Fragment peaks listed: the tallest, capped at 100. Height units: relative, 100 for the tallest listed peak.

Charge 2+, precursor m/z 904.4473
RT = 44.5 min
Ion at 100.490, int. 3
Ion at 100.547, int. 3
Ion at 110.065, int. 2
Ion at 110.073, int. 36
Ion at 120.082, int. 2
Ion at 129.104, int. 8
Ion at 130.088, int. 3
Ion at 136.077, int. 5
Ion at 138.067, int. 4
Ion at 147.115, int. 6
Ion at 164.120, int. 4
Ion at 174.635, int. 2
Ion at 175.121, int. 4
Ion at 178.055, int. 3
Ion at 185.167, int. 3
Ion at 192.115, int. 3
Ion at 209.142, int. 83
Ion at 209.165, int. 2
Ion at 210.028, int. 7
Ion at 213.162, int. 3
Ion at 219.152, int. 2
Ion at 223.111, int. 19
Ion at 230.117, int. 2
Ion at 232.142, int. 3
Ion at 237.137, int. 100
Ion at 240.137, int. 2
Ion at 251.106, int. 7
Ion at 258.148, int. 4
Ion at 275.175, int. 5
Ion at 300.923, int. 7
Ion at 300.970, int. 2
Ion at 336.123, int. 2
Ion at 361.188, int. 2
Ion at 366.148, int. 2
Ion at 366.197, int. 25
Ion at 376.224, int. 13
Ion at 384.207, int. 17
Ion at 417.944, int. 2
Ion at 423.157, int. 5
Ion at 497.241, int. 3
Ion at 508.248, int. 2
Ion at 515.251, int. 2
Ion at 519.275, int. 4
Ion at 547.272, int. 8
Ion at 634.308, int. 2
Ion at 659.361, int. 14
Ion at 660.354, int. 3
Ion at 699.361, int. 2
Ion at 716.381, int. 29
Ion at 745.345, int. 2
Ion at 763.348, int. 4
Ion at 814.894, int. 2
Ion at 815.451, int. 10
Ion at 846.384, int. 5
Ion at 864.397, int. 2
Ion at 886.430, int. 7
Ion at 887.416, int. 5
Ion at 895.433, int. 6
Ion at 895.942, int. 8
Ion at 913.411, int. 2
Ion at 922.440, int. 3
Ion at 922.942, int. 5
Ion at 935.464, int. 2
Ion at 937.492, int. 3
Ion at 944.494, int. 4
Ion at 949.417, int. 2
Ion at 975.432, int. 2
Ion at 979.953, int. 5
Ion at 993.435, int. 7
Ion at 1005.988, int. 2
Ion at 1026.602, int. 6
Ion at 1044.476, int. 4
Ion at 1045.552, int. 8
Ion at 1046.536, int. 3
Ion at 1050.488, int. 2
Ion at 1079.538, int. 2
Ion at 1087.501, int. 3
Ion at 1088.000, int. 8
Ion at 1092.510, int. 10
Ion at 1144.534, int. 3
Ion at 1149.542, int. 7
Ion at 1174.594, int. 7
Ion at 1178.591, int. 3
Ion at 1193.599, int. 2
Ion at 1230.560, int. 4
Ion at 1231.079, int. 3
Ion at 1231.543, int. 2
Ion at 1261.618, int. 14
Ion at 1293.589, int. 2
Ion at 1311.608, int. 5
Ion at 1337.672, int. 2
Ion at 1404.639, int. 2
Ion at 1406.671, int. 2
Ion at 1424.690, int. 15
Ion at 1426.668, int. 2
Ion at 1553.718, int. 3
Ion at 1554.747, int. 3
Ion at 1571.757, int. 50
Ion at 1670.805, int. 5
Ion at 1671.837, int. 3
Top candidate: HVFYSETEVGPWTQK (99%)
Modifications: none; Elemental formula: C84H118N20O25; Monoisotopic mass: 1806.8577 Da; Precursor mass error: +12.4 ppm; Explained intensity: 75%; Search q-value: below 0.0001
Explained peaks:
  110.073 H immonium
  120.082 F immonium
  129.104 y1-H2O
  130.088 y1-NH3
  136.077 Y immonium
  147.115 y1
  209.142 a2
  223.111 int. YS-CO
  230.117 int. TQ
  237.137 b2
  251.106 int. YS
  258.148 y2-NH3
  275.175 y2
  366.197 b3-H2O
  376.224 y3
  384.207 b3
  519.275 a4
  547.272 b4
  634.308 b5
  659.361 y5
  699.361 y6-NH3
  716.381 y6
  745.345 b6-H2O
  763.348 b6
  815.451 y7
  846.384 b7-H2O
  864.397 b7
  895.433 precursor-H2O^2
  895.942 precursor-NH3^2
  944.494 y8
  975.432 b8-H2O
  993.435 b8
  1045.552 y9
  1092.510 b9
  1149.542 b10
  1174.594 y10
  1261.618 y11
  1406.671 y12-H2O
  1424.690 y12
  1554.747 y13-NH3
  1571.757 y13
  1670.805 y14

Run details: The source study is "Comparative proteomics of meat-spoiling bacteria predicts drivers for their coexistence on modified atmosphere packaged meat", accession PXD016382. Conditions of this sample: material: bacterial cells; medium: meat simulation medium; time: exponential growth phase. Digestion enzyme: trypsin. Fragmentation was carried out by HCD, with Q Exactive HF-X as the instrument.